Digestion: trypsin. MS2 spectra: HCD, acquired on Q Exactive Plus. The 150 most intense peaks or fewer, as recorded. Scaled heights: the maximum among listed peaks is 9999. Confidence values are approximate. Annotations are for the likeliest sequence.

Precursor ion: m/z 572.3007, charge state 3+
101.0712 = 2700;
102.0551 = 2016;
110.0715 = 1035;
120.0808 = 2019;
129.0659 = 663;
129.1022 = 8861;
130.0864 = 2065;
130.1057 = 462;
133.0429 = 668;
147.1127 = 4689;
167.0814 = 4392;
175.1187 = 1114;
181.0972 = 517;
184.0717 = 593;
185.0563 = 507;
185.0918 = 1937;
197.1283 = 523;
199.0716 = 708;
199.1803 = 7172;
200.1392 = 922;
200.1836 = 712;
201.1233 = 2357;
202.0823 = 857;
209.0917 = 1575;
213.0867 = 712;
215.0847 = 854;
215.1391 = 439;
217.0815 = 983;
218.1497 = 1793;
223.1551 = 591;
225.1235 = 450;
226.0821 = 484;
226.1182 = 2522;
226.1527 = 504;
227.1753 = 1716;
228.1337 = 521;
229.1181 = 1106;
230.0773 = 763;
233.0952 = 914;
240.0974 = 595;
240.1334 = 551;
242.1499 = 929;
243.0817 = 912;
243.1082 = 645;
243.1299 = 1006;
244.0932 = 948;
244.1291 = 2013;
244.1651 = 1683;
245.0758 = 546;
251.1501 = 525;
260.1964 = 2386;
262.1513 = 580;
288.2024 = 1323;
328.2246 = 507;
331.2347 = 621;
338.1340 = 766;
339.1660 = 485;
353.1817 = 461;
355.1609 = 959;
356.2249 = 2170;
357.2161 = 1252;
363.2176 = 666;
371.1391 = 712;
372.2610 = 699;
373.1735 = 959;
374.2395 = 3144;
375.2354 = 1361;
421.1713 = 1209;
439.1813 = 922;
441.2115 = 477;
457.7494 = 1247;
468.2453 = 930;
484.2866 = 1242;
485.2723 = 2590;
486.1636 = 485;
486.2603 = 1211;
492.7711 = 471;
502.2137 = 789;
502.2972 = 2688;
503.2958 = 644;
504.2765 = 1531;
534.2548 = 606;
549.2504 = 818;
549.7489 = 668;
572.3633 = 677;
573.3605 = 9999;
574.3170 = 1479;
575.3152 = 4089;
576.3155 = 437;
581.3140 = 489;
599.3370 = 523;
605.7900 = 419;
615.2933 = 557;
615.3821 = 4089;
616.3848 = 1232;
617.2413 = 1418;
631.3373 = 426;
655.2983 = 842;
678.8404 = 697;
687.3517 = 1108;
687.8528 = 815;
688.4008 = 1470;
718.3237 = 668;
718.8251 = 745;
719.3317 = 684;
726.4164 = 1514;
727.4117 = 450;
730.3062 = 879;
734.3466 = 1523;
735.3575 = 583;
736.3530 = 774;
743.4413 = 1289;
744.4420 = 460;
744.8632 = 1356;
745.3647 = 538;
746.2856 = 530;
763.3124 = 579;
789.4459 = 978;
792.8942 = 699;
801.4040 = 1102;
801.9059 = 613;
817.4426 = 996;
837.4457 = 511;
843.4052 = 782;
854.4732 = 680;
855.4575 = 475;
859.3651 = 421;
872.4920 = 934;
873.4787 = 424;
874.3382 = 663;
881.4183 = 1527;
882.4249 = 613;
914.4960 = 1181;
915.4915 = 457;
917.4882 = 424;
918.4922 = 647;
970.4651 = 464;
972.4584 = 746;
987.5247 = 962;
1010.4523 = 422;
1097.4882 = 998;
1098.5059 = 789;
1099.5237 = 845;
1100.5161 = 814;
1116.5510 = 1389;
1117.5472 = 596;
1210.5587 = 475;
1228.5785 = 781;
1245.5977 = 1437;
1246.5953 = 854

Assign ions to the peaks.
101.0712 is immonium Q, 102.0551 is immonium E, 129.1022 is y1-H2O, 130.0864 is y1-NH3, 130.1057 is y1-H2O iso1, 147.1127 is y1, 199.1803 is a2, 200.1836 is a2 iso1, 227.1753 is b2, 260.1964 is y2, 355.1609 is internal DKE-H2O, 357.2161 is y3-NH3, 373.1735 is internal DKE, 374.2395 is y3, 484.2866 is y4-H2O, 485.2723 is y4-NH3, 502.2137 is internal DKEE, 502.2972 is y4, 503.2958 is y4 iso1, 599.3370 is b5, 615.3821 is y5, 616.3848 is y5 iso1, 678.8404 is y11-NH3 2+, 687.3517 is y11 2+, 687.8528 is y11 2+ iso1, 726.4164 is y6-NH3, 736.3530 is y12-NH3 2+, 743.4413 is y6, 744.4420 is y6 iso1, 744.8632 is y12 2+, 745.3647 is y12 2+ iso1, 792.8942 is y13-NH3 2+, 801.4040 is y13 2+, 801.9059 is y13 2+ iso1, 843.4052 is b7, 854.4732 is y7-H2O, 855.4575 is y7-NH3, 872.4920 is y7, 972.4584 is b8, 1099.5237 is y9-NH3, 1116.5510 is y9, 1117.5472 is y9 iso1, 1228.5785 is y10-NH3, 1245.5977 is y10, 1246.5953 is y10 iso1

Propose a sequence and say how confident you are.
1. ILDKEEDEQLQNLK, secure

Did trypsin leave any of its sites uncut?
Uncut after K4; total 1.